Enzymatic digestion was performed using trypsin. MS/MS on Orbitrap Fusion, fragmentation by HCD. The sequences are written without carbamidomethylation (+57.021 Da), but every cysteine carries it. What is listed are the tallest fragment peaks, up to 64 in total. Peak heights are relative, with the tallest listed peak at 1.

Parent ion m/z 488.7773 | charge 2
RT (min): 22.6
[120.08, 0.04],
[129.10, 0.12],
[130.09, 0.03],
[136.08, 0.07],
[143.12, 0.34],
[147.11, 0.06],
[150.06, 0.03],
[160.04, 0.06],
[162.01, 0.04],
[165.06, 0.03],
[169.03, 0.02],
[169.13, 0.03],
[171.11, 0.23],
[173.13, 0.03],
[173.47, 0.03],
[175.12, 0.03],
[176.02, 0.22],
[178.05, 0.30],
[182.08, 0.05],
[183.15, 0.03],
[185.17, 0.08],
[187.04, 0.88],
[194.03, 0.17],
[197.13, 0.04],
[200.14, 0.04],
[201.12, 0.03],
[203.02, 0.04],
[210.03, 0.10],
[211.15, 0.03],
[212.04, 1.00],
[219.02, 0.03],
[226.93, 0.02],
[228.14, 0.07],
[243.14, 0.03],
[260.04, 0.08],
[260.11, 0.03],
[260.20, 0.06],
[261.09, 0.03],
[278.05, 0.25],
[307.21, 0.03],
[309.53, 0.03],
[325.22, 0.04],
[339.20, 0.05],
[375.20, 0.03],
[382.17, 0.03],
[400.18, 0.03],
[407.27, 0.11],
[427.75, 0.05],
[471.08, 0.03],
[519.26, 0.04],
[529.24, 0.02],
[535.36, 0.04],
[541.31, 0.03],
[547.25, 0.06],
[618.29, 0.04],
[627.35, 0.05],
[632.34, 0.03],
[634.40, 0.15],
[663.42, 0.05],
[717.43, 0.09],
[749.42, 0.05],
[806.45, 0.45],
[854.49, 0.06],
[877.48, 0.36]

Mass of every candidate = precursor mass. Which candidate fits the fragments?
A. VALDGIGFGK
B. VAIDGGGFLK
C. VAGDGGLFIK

Answer C: VAGDGGLFIK.

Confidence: near certain
Explained peaks:
120.08	immonium F
129.10	y1-H2O
130.09	y1-NH3
143.12	a2
147.11	y1
171.11	b2
200.14	a3
228.14	b3
260.20	y2
375.20	GGLF internal
382.17	b5-H2O
400.18	b5
407.27	y3
634.40	y6
749.42	y7
806.45	y8
877.48	y9